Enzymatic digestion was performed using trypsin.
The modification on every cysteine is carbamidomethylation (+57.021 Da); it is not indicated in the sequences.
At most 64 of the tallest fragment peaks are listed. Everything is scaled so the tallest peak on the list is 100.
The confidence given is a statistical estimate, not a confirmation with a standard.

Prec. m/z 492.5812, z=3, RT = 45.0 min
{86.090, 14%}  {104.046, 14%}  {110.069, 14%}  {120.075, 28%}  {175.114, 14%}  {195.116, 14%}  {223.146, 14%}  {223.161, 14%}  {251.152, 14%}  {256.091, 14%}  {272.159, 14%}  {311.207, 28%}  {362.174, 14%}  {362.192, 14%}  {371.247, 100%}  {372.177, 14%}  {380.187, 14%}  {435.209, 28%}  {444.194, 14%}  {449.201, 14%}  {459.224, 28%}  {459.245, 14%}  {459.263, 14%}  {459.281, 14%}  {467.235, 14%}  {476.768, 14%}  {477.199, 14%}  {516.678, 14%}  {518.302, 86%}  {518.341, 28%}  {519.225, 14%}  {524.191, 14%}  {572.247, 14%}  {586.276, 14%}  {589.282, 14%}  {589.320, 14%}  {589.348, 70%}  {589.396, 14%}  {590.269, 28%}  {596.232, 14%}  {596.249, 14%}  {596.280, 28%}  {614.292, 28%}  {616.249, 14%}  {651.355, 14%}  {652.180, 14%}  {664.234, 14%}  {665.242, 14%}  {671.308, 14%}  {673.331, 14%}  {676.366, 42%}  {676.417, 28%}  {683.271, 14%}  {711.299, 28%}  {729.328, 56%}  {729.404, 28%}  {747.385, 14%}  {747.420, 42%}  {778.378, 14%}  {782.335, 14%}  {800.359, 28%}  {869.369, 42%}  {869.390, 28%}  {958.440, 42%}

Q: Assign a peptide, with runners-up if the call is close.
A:
- HIESFDASAFPVR (99%)

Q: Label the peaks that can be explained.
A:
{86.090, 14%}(none)  {104.046, 14%}(none)  {110.069, 14%}(H immonium)  {120.075, 28%}(none)  {175.114, 14%}(none)  {195.116, 14%}(none)  {223.146, 14%}(none)  {223.161, 14%}(none)  {251.152, 14%}(b2)  {256.091, 14%}(none)  {272.159, 14%}(none)  {311.207, 28%}(none)  {362.174, 14%}(none)  {362.192, 14%}(none)  {371.247, 100%}(y3)  {372.177, 14%}(none)  {380.187, 14%}(b3)  {435.209, 28%}(none)  {444.194, 14%}(b8++)  {449.201, 14%}(none)  {459.224, 28%}(none)  {459.245, 14%}(none)  {459.263, 14%}(none)  {459.281, 14%}(none)  {467.235, 14%}(none)  {476.768, 14%}(none)  {477.199, 14%}(none)  {516.678, 14%}(none)  {518.302, 86%}(y4)  {518.341, 28%}(none)  {519.225, 14%}(none)  {524.191, 14%}(none)  {572.247, 14%}(none)  {586.276, 14%}(none)  {589.282, 14%}(none)  {589.320, 14%}(none)  {589.348, 70%}(y5)  {589.396, 14%}(none)  {590.269, 28%}(none)  {596.232, 14%}(none)  {596.249, 14%}(none)  {596.280, 28%}(b5-H2O)  {614.292, 28%}(b5)  {616.249, 14%}(none)  {651.355, 14%}(none)  {652.180, 14%}(none)  {664.234, 14%}(none)  {665.242, 14%}(none)  {671.308, 14%}(none)  {673.331, 14%}(none)  {676.366, 42%}(y6)  {676.417, 28%}(none)  {683.271, 14%}(none)  {711.299, 28%}(b6-H2O)  {729.328, 56%}(b6)  {729.404, 28%}(y7-H2O)  {747.385, 14%}(none)  {747.420, 42%}(y7)  {778.378, 14%}(none)  {782.335, 14%}(b7-H2O)  {800.359, 28%}(b7)  {869.369, 42%}(b8-H2O)  {869.390, 28%}(none)  {958.440, 42%}(b9)

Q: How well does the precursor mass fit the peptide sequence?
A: The m/z should be 492.5808 in theory, so the error is +0.9 ppm.

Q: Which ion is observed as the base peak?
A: The peak at m/z 371.247 comes from y3, that is, the last 3 residues (PVR), charge 1+.

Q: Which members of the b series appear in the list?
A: b2, b3, b5, b6, b7, b8 and b9.